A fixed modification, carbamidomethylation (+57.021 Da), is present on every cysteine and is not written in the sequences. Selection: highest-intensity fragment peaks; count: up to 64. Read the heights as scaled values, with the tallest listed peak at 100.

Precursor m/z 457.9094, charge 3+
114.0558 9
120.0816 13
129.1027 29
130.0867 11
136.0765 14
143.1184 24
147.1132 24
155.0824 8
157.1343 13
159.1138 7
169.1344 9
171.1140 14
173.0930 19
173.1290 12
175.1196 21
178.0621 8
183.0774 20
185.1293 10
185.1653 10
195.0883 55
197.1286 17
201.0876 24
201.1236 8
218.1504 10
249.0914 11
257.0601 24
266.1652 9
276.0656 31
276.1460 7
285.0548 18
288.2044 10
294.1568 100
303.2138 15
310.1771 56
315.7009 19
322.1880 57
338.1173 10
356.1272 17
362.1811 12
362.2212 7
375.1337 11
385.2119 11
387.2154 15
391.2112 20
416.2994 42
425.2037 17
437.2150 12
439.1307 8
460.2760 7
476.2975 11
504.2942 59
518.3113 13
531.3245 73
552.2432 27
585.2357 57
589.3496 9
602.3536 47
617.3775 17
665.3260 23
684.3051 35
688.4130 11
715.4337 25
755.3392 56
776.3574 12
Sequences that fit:
#1 GHVPLIAVCDYK [very high]
Chemical formula: C62H98N16O17S | Calculated monoisotopic mass: 1370.7017 Da | Error: +3.4 ppm | Explained intensity: 43%
Fragment matches:
| m/z | ion |
|---|---|
| 294.1568 | b3 |
| 504.2942 | b5 |
| 585.2357 | y4 |
| 310.1771 | y2 |
| 755.3392 | y6 |
| 195.0883 | b2 |
| 684.3051 | y5 |
| 129.1027 | y1-H2O |
| 147.1132 | y1 |
| 391.2112 | b4 |
| 425.2037 | y3 |
| 617.3775 | b6 |
| 136.0765 | immonium Y |
| 130.0867 | y1-NH3 |
| 476.2975 | a5 |
| 688.4130 | b7 |
| 375.1337 | VCD internal |
| 266.1652 | a3 |
| 439.1307 | CDY internal |
| 276.1460 | b3-H2O |

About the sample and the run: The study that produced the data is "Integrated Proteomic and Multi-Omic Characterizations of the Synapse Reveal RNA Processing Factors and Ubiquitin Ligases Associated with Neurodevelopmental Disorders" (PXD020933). Organisms in this study: Homo sapiens and Mus musculus. PSD fractionation (sucrose/Triton/deoxycholate) or antibody immunoprecipitation from cortex lysate; SDS-PAGE, gel slices trypsin-digested, peptides extracted, stage-tip desalting; nanoLC (EASY-nLC1200) on Q Exactive Plus Orbitrap. Sample details: material: cortex; genotype: wild type; treatment: immunoprecipitation with anti-CUL3; time: adult; extract: immunoprecipitate. Digestion enzyme: trypsin. Fragmented by HCD.